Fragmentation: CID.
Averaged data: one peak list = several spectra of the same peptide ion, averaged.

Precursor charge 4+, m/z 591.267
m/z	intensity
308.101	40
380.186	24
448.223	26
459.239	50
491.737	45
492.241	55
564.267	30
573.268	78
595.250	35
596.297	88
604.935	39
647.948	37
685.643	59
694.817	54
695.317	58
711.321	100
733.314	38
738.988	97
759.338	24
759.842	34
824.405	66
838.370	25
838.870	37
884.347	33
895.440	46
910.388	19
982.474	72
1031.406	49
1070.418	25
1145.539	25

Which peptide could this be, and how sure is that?
FC[+57.0215]LEHGTEGWYSALDHHFR (confidence 99%)

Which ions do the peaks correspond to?
459.239: y3
596.297: y4
711.321: y5
824.405: y6
895.440: y7
448.223: y7++
982.474: y8
491.737: y8++
1145.539: y9
573.268: y9++
694.817: y11++
759.338: y12++
838.370: y14++
604.935: y15+++
647.948: y16+++
685.643: y17+++
738.988: y18+++
308.101: b2
1031.406: b9
564.267: y9-H2O++
380.186: internal LEH
492.241: y8++ isotope
695.317: y11++ isotope
759.842: y12++ isotope
838.870: y14++ isotope